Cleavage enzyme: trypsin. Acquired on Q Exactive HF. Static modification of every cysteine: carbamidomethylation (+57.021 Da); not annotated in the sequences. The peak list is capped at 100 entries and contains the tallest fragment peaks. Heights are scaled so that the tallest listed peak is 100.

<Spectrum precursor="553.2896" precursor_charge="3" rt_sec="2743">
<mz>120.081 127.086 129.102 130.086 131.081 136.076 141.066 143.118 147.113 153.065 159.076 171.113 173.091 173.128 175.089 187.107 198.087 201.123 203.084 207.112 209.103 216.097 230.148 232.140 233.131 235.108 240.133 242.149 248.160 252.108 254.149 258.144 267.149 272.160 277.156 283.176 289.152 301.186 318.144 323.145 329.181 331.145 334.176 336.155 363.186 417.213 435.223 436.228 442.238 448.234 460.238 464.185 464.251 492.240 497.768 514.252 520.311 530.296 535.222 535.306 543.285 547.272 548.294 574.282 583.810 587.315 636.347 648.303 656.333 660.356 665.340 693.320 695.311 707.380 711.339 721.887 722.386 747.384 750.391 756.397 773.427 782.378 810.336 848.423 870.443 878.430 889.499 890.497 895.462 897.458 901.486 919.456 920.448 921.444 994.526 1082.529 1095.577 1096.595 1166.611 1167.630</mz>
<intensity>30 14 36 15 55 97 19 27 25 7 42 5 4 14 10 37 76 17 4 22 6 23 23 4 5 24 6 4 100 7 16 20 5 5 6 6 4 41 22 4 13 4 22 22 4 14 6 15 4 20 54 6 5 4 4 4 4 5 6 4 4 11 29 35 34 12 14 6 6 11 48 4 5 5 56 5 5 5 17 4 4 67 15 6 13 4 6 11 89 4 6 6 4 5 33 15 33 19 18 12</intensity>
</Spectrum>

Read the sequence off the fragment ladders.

Precursor neutral mass is 1656.847 Da (m/z 553.2896, charge state 3+).

y series | from C-terminus | start H2O + H+ (19.018):
y1 147.113: +128.095 = K
y2 248.160: +101.047 = T
y3 363.186: +115.026 = D
y4 460.238: +97.052 = P
y5 574.282: +114.044 = N
y6 711.339: +137.057 = H
y7 782.378: +71.039 = A
y8 895.462: +113.084 = L/I
y9 994.526: +99.064 = V
y10 1095.577: +101.051 = T
y11 1166.611: +71.034 = A
Going from the last y ion to the whole peptide (MH+): 491.24 = residues left unassigned

b series | from N-terminus | start H+ (1.007):
b2 159.076: +158.069 = possibly A + S, or G + T
b3 216.097: +57.021 = G
b4 329.181: +113.084 = L/I
b5 492.240: +163.059 = Y

These steps get as far as [gap 158.069]GLYATVLAHNPDTK, leaving the gaps open. Read L as L or I.

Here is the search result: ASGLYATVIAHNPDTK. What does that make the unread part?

158.069 = AS (calculated 158.069)
Whole peptide: calculated 1656.847 Da, measured 1656.847.

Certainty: 99%
Peaks accounted for: 129.102 (y1-H2O) | 130.086 (y1-NH3) | 131.081 (a2) | 136.076 (imm. Y) | 141.066 (b2-H2O) | 143.118 (internal-GL-CO) | 147.113 (y1) | 159.076 (b2) | 171.113 (internal-GL) | 173.091 (y3-H2O^2) | 173.128 (internal-TV-CO) | 198.087 (b3-H2O) | 201.123 (internal-TV) | 207.112 (internal-YA-CO) | 209.103 (internal-AH) | 216.097 (b3) | 230.148 (y2-H2O) | 235.108 (internal-YA) | 240.133 (internal-SGL-H2O) | 248.160 (y2) | 252.108 (internal-HN) | 254.149 (internal-ATV-H2O) | 258.144 (internal-SGL) | 272.160 (internal-ATV) | 277.156 (internal-LY) | 301.186 (a4) | 318.144 (internal-YAT-H2O) | 323.145 (internal-AHN) | 329.181 (b4) | 334.176 (internal-GLY) | 336.155 (internal-YAT) | 363.186 (y3) | 435.223 (internal-YATV) | 436.228 (internal-IAHN) | 448.234 (y8^2) | 460.238 (y4) | 464.185 (internal-HNPD) | 464.251 (a5) | 492.240 (b5) | 497.768 (y9^2) | 548.294 (y10^2) | 574.282 (y5) | 583.810 (y11^2) | 656.333 (y12-H2O^2) | 665.340 (y12^2) | 711.339 (y6) | 721.887 (y13^2) | 722.386 (y13^2 M+1) | 750.391 (y14^2) | 782.378 (y7) | 878.430 (y8-NH3) | 895.462 (y8) | 994.526 (y9) | 1095.577 (y10) | 1166.611 (y11)